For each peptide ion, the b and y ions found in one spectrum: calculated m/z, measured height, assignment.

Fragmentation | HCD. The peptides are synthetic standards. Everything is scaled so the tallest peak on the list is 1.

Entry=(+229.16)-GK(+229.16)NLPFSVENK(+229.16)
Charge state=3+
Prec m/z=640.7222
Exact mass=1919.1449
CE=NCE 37
#peak_mz;relative abundance;annotation
322.728;0.038;b2(2+)
376.276;0.577;y1
379.750;0.615;b3(2+)
436.292;1.000;b4(2+)
484.818;0.115;b5(2+)
490.319;0.461;y2
525.295;0.038;y7(2+)
558.352;0.423;b6(2+)
601.869;0.385;b7(2+)
619.361;0.615;y3
651.403;0.115;b8(2+)
715.924;0.115;b9(2+)
718.430;0.231;y4
758.492;0.154;b3
772.945;0.077;b10(2+)
805.462;0.385;y5
871.577;0.154;b4
952.530;0.077;y6
1049.583;0.269;y7
$$$$

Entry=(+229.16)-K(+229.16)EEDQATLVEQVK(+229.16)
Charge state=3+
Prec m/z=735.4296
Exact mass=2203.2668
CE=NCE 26
#peak_mz;relative abundance;annotation
376.276;0.588;y1
475.344;0.353;y2
480.774;0.765;b4(2+)
544.803;0.177;b5(2+)
580.322;0.294;b6(2+)
603.403;0.412;y3
630.845;0.765;b7(2+)
687.387;1.000;b8(2+)
732.445;0.824;y4
736.922;0.882;b9(2+)
801.443;0.471;b10(2+)
831.514;0.412;y5
865.472;0.235;b11(2+)
915.006;0.177;b12(2+)
944.598;0.177;y6
1045.646;0.118;y7
1244.741;0.177;y9
$$$$

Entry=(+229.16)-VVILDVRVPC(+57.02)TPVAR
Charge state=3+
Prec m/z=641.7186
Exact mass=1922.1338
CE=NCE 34
#peak_mz;relative abundance;annotation
175.119;0.140;y1
329.239;0.100;b1
400.708;0.030;y7(2+)
428.307;0.110;b2
442.277;0.020;y4
512.839;0.040;b7(2+)
528.293;0.010;y9(2+)
541.391;0.090;b3
543.325;0.020;y5
562.374;0.010;b8(2+)
577.827;1.000;y10(2+)
654.475;0.050;b4
690.915;0.020;b10(2+)
703.356;0.020;y6
741.439;0.030;b11(2+)
748.424;0.020;y13(2+)
769.502;0.450;b5
797.958;0.040;y14(2+)
800.408;0.160;y7
839.500;0.040;b13(2+)
875.018;0.030;b14(2+)
899.477;0.060;y8
$$$$

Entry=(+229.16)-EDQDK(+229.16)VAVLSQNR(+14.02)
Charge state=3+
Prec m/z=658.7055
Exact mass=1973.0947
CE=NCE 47
#peak_mz;relative abundance;annotation
189.135;0.960;y1
303.178;0.130;y2
359.213;0.390;b1
431.236;0.070;y3
474.240;1.000;b2
518.268;0.160;y4
537.795;0.640;b5(2+)
587.329;0.510;b6(2+)
602.298;0.190;b3
622.848;0.790;b7(2+)
629.396;0.120;y9(2+)
631.352;0.200;y5
672.382;0.260;b8(2+)
717.325;0.820;b4
728.924;0.040;b9(2+)
730.421;0.130;y6
750.938;0.040;y11(2+)
772.440;0.030;b10(2+)
801.458;0.280;y7
900.526;0.120;y8
1173.652;0.020;b6
$$$$

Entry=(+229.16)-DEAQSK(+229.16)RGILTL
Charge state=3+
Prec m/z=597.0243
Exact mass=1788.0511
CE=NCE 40
#peak_mz;relative abundance;annotation
132.102;0.333;y1
233.150;0.800;y2
345.197;1.000;b1
474.240;0.889;b2
515.353;0.067;y7(2+)
545.277;0.645;b3
637.367;0.067;b7(2+)
658.417;0.511;y10(2+)
665.878;0.111;b8(2+)
673.335;0.355;b4
722.420;0.133;b9(2+)
722.938;0.889;y11(2+)
$$$$

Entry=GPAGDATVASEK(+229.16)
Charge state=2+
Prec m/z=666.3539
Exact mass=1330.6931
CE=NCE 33
#peak_mz;relative abundance;annotation
155.081;0.210;b2
226.119;0.160;b3
376.276;0.310;y1
398.167;0.270;b5
505.318;0.150;y2
592.350;0.550;y3
663.387;1.000;y4
762.456;0.500;y5
863.504;0.470;y6
934.541;0.260;y7
1049.568;0.080;y8
1106.589;0.160;y9
1177.626;0.160;y10
$$$$